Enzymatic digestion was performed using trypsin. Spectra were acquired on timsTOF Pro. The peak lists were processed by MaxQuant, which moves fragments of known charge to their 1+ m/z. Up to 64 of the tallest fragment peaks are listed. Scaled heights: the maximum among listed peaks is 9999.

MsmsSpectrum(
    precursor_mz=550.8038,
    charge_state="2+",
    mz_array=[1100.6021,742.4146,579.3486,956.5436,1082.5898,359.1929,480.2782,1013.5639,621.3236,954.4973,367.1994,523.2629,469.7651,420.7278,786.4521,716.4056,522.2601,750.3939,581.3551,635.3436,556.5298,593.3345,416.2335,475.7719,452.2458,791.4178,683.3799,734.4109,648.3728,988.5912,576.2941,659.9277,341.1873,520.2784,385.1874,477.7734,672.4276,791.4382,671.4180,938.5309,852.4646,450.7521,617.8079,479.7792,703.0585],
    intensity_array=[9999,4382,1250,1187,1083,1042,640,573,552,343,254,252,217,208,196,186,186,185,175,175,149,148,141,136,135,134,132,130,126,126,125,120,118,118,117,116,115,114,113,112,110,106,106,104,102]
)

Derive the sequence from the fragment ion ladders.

Given a precursor m/z of 550.8038 and a charge of 2+, the neutral mass equals 1099.593 Da.

y series (read from the C-terminus; start 19.018, water plus a proton):
y(n) 367.1994: +348.1816 = residues left unassigned
y(n) 480.2782: +113.0788 = L/I
y(n) 579.3486: +99.0704 = V
y(n) 742.4146: +163.0660 = Y
y(n) 956.5436: +214.1290 = a gap consistent with L/I + T
y(n) 1013.5639: +57.0203 = G
Last y -> MH+ (whole peptide): 87.04 = S

Starting from a proton (1.007), the b series reads from the N-terminus:
b(n) 359.1929: +358.1856 = residues left unassigned
b(n) 522.2601: +163.0672 = Y
b(n) 621.3236: +99.0635 = V
b(n) 734.4109: +113.0873 = L/I
b(n) 791.4382: +57.0273 = G
b(n) 954.4973: +163.0591 = Y
Step from the final b ion to the whole peptide (MH+ - H2O): 128.09 = K

The steps fix SG[214.1290]YVLGYK, where a mass stands for residues that they leave open. Each L may be isoleucine.

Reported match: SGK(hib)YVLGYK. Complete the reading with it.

The gap of 214.1290 is K(hib), calculated 214.132.
Peptide mass: 1099.591 Da (calculated).

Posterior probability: 0.90
Assigned peaks: 341.1873: b3-H2O, 359.1929: b3, 367.1994: y3, 480.2782: y4, 522.2601: b4, 579.3486: y5, 593.3345: a5, 621.3236: b5, 716.4056: b6-H2O, 734.4109: b6, 742.4146: y6, 791.4382: b7, 954.4973: b8, 956.5436: y7, 1013.5639: y8, 1100.6021: precursor